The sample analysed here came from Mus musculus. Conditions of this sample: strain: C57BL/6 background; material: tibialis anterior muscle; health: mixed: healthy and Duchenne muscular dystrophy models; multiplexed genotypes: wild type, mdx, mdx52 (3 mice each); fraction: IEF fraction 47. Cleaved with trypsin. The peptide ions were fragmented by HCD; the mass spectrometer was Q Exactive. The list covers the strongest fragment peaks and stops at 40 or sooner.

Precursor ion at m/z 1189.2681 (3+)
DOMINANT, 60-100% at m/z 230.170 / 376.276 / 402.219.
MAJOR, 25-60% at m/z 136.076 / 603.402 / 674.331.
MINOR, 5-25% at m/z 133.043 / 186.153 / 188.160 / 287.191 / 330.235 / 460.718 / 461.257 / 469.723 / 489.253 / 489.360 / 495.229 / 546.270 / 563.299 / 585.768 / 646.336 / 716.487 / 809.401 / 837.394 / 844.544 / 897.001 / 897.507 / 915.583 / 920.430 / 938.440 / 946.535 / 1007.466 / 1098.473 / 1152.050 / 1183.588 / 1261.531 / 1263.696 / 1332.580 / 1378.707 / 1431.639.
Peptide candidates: {"(+229.16)-GDSGQYTC(+57.02)YAVNEVGK(+229.16)DSC(+57.02)TAQLNIK(+229.16)": "99%"}
PTMs: a TMT 6/10/11-plex tag on the N-terminus, carbamidomethylation on C8, a TMT 6/10/11-plex tag on K16, carbamidomethylation on C19 and a TMT 6/10/11-plex tag on K26
Formula: C143[13C]12H248N37[15N]3O51S2
Precursor error: +0.8 ppm
Bond coverage: 21 of 25
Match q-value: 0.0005
Protein: Titin (Ttn, A2ASS6)
Protein's organism: Mus musculus
Measured neutral mass: 3564.782 Da
Stretches of unproven order: N12-E13, G15-K16, S18-T20
Interpreted peaks: y1 at 376.276, y2 at 489.360, y3 at 603.402, y4 at 716.487, y5 at 844.544, y6 at 915.583, y9 at 1263.696, y10 at 1378.707, y12(2+) at 897.001, y13(2+) at 946.535, b1 at 287.191, b2 at 402.219, b3 at 489.253, b4 at 546.270, b5 at 674.331, b6 at 837.394, b7 at 938.440, b8 at 1098.473, b9 at 1261.531, b10 at 1332.580, b11 at 1431.639, b17(2+) at 1152.050, b7-H2O at 920.430, a3 at 461.257, a5 at 646.336, a6 at 809.401, precursor-NH3(3+) at 1183.588, immonium C(cam) at 133.043, immonium Y at 136.076, cleaved tag at 230.170, y12(2+)+i at 897.507